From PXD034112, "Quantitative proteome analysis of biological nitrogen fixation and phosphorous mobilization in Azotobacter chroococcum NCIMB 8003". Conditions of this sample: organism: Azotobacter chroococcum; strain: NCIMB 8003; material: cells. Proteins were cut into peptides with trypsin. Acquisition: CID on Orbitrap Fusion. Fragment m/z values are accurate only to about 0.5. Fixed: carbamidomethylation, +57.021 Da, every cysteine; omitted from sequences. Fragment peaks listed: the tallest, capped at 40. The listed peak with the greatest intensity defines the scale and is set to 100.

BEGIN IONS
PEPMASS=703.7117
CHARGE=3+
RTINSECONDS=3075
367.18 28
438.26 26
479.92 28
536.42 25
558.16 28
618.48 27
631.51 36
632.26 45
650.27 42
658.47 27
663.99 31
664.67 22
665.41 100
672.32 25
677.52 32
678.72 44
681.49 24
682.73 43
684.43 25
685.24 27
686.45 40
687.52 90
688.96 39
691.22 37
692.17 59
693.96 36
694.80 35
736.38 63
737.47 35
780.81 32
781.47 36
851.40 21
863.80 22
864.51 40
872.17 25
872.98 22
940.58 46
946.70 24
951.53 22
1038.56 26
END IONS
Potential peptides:
1) TSRAQSLDVLSSQANIAGYK (90%)
Intensity explained: 38%
Cleavages seen: 9 of 19
Observed mass: 2108.113 Da
Order taken from the database: T1-S6, L7-V9, N15-I16, G18-K20
Ion assignments:
367.18,y3
438.26,y4
479.92,b9^2+
536.42,b10^2+
631.51,b6
665.41,y6
687.52,b13^2+
736.38,y7
737.47,y7 13C
864.51,y8
872.17,b17^2+
951.53,y9
1038.56,y10